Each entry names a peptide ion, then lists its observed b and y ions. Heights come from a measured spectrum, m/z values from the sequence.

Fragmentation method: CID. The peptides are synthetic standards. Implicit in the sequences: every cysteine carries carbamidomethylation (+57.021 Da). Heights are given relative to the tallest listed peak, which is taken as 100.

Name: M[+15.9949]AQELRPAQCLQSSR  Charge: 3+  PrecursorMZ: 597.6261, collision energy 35
175.10 1 y3++
175.12 1 y1+
219.08 5 b2+
239.12 1 y4++
262.15 1 y2+
295.67 1 y5++
347.14 8 b3+
349.18 5 y3+
373.19 6 b6++
375.68 2 y6++
421.71 1 b7++
439.71 2 y7++
457.23 3 b8++
475.23 2 y8++
476.18 6 b4+
477.24 10 y4+
521.26 5 b9++
523.76 13 y9++
589.27 9 b5+
590.33 8 y5+
601.28 1 b10++
657.82 3 b11++
658.35 43 y11++
721.85 3 b12++
722.87 67 y12++
745.37 5 b6+
750.36 8 y6+
765.36 3 b13++
786.90 100 y13++
808.88 1 b14++
822.42 17 y14++
842.42 1 b7+
878.41 3 y7+
913.46 1 b8+
949.45 1 y8+
1041.51 1 b9+
1046.50 5 y9+
1201.55 1 b10+
1314.63 1 b11+

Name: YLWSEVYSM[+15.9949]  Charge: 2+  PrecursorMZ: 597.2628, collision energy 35
253.09 29 y2+
277.15 10 b2+
416.15 100 y3+
463.23 9 b3+
515.22 47 y4+
550.27 5 b4+
644.26 3 y5+
679.31 30 b5+
731.29 12 y6+
778.38 89 b6+
917.37 8 y7+
941.44 34 b7+
1028.47 11 b8+
1030.45 1 y8+

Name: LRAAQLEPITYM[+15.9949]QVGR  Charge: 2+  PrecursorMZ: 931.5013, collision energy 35
270.19 2 b2+
331.21 1 y3+
341.23 1 b3+
412.27 3 b4+
440.26 2 b8++
459.27 5 y4+
492.25 2 y8++
540.33 7 b5+
547.32 3 b10++
605.30 2 y10++
606.30 5 y5+
653.41 13 b6+
702.37 3 b12++
761.39 2 y13++
766.40 7 b13++
769.37 5 y6+
782.45 100 b7+
844.45 2 b15++
870.41 8 y7+
874.96 7 y15++
879.50 9 b8+
983.50 1 y8+
992.59 13 b9+
1080.55 79 y9+
1093.64 9 b10+
1209.59 16 y10+
1256.70 10 b11+
1322.68 9 y11+
1403.74 4 b12+
1450.74 3 y12+
1521.77 2 y13+
1531.79 3 b13+
1592.81 9 y14+
1630.86 1 b14+
1687.88 7 b15+

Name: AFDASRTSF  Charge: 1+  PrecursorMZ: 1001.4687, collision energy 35
334.14 2 b3+
354.17 1 y3+
405.18 1 b4+
492.21 3 b5+
510.27 1 y4+
597.30 3 y5+
648.31 9 b6+
668.34 100 y6+
749.36 2 b7+
783.36 6 y7+
836.39 5 b8+
930.43 2 y8+

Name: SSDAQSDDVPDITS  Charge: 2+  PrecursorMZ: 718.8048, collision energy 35
207.10 2 y2+
290.10 1 b3+
320.18 1 y3+
361.14 2 b4+
435.21 1 y4+
489.19 9 b5+
532.26 97 y5+
576.23 4 b6+
631.33 10 y6+
691.25 15 b7+
746.36 3 y7+
806.28 7 b8+
861.38 4 y8+
905.35 100 b9+
948.42 11 y9+
1002.40 2 b10+
1076.47 2 y10+
1117.43 2 b11+
1147.51 1 y11+
1230.51 14 b12+
1331.56 1 b13+

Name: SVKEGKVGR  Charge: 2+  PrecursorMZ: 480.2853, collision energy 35
175.12 6 y1+
187.11 17 b2+
230.16 1 y4++
232.14 4 y2+
251.14 1 b5++
315.18 5 b6++
315.20 5 b3+
323.19 14 y6++
331.21 8 y3+
364.72 3 b7++
387.24 100 y7++
393.23 1 b8++
436.77 6 y8++
444.25 17 b4+
459.30 9 y4+
501.27 2 b5+
516.33 42 y5+
629.36 5 b6+
645.37 55 y6+
728.43 2 b7+
773.46 21 y7+
785.45 3 b8+

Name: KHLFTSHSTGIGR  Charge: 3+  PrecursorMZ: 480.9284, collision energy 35
173.12 1 y3++
175.12 7 y1+
190.13 1 b3++
232.14 3 y2+
252.15 2 y5++
266.16 2 b2+
314.18 2 b5++
345.22 3 y3+
357.70 3 b6++
364.20 6 y7++
379.25 4 b3+
402.25 10 y4+
407.71 5 y8++
426.23 30 b7++
458.24 15 y9++
469.75 76 b8++
503.29 16 y5+
520.27 5 b9++
526.31 2 b4+
531.77 18 y10++
548.78 5 b10++
588.31 42 y11++
590.33 25 y6+
605.32 4 b11++
627.36 4 b5+
656.84 100 y12++
714.39 3 b6+
727.38 3 y7+
814.42 2 y8+
851.45 1 b7+
915.46 2 y9+
938.48 1 b8+
1062.53 4 y10+
1096.55 1 b10+
1175.62 1 y11+

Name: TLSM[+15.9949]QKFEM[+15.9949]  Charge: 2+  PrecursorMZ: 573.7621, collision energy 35
166.05 6 y1+
215.14 16 b2+
295.10 11 y2+
302.17 3 b3+
353.18 1 b6++
423.18 3 y6++
442.16 8 y3+
449.21 5 b4+
466.70 100 y7++
491.24 23 b8++
577.27 1 b5+
698.32 13 y5+
705.36 5 b6+
845.35 9 y6+
852.43 17 b7+
932.39 65 y7+
981.47 37 b8+
1045.47 1 y8+

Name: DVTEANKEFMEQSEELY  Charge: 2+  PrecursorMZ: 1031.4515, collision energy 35
295.17 1 y2+
316.15 1 b3+
424.21 3 y3+
444.21 1 b8++
445.19 1 b4+
516.23 3 b5+
553.25 3 y4+
583.26 1 b10++
630.27 5 b6+
640.28 9 y5+
711.81 4 b12++
755.33 7 b13++
758.37 6 b7+
768.34 18 y6+
819.85 6 b14++
873.88 3 y14++
884.37 74 b15++
887.41 19 b8+
897.38 23 y7+
924.40 11 y15++
940.91 100 b16++
973.94 9 y16++
1028.42 1 y8+
1034.48 4 b9+
1165.52 43 b10+
1175.49 9 y9+
1294.56 31 b11+
1304.54 5 y10+
1422.62 29 b12+
1432.63 3 y11+
1509.65 7 b13+
1546.67 3 y12+
1617.71 1 y13+
1638.70 9 b14+
1767.74 6 b15+
1847.80 1 y15+
1880.82 1 b16+

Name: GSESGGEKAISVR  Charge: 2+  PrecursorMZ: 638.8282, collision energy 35
274.10 4 b3+
274.19 4 y2+
337.22 2 y6++
361.14 29 b4+
361.22 29 y3+
401.74 1 y7++
402.18 1 b9++
418.16 1 b5+
430.25 4 y8++
458.72 19 b10++
458.76 19 y9++
474.30 26 y4+
475.18 6 b6+
502.24 100 b11++
502.28 100 y10++
545.34 52 y5+
566.80 30 y11++
604.22 5 b7+
610.32 9 y12++
673.44 41 y6+
732.32 3 b8+
802.48 11 y7+
803.35 15 b9+
859.50 23 y8+
916.44 50 b10+
916.52 50 y9+
1003.47 24 b11+
1003.55 24 y10+
1102.54 7 b12+
1132.60 2 y11+
1219.63 1 y12+

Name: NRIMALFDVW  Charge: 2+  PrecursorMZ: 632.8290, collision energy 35
205.10 32 y1+
271.15 3 b2+
304.17 6 y2+
384.24 3 b3+
419.19 12 y3+
423.74 1 b7++
481.25 19 b8++
515.28 13 b4+
530.78 100 b9++
566.26 40 y4+
586.31 10 b5+
679.34 5 y5+
699.40 37 b6+
750.38 6 y6+
846.47 29 b7+
881.42 2 y7+
961.49 21 b8+
994.51 1 y8+
1060.56 79 b9+

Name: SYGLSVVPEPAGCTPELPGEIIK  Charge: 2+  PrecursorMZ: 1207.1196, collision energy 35
559.34 1 y5+
656.40 5 y6+
706.38 5 b7+
769.48 4 y7+
805.91 1 y15++
854.43 11 y16++
903.97 2 y17++
932.47 8 b9+
953.50 1 y18++
995.58 9 y9+
1096.62 1 y10+
1100.56 7 b11+
1163.60 9 y22++
1256.66 1 y11+
1313.68 1 y12+
1317.61 1 b13+
1384.71 1 y13+
1418.66 2 b14+
1481.77 21 y14+
1515.71 1 b15+
1644.76 1 b16+
1707.86 100 y16+
1757.84 13 b17+
1806.93 15 y17+
1906.00 1 y18+
1993.03 2 y19+

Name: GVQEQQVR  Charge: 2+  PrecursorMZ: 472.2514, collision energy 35
157.10 8 b2+
175.12 52 y1+
274.19 15 y2+
285.16 25 b3+
330.18 7 y5++
394.21 100 y6++
402.25 26 y3+
443.74 95 y7++
530.30 21 y4+
542.26 16 b5+
659.35 42 y5+
670.32 10 b6+
769.38 18 b7+
787.41 10 y6+
886.47 1 y7+